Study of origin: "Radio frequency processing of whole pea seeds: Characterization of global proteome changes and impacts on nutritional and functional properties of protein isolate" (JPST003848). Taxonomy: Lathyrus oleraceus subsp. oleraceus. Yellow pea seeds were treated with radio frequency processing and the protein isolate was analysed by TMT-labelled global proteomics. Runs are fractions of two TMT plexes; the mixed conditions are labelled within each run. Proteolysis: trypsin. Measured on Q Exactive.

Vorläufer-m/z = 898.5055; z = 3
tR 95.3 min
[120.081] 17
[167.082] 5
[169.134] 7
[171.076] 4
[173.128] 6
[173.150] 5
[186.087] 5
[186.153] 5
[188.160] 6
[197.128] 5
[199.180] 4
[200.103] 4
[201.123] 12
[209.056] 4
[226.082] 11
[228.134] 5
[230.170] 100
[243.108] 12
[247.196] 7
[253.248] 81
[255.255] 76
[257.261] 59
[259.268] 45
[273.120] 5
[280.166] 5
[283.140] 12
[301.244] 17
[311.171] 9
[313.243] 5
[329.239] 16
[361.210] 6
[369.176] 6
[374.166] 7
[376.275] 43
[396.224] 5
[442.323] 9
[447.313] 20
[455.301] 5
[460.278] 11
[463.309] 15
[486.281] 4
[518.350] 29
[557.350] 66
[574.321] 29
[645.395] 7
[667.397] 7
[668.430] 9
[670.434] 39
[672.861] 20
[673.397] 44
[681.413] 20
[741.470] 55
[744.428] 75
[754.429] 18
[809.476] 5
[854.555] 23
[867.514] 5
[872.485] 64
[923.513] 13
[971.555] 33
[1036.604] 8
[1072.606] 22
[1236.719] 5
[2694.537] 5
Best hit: (+229.16)-MVNVAQVTSNALSLINQYAAK(+229.16) - 0.99
Mods: a TMT 6/10/11-plex tag on the N-terminus and a TMT 6/10/11-plex tag on K21
Intensity explained: 42%
Backbone bonds with an ion: 16 of 20
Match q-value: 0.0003
Protein match: Pectinesterase inhibitor domain-containing protein (KIW84_056443, A0A9D4X0Y6)
Protein positions: 205-225
Neutral mass: 2692.495 Da
Residues the ladder does not order: S9-L12, S13-L14
Ion assignments: y1 (376.275) | y2 (447.313) | y3 (518.350) | y4 (681.413) | y5 (809.476) | y6 (923.513) | y7 (1036.604) | y9 (1236.719) | b1 (361.210) | b2 (460.278) | b3 (574.321) | b4 (673.397) | b5 (744.428) | b6 (872.485) | b7 (971.555) | b8 (1072.606) | a4 (645.395) | internal SNA (273.120) | internal TSNA (374.166) | cleaved tag (230.170)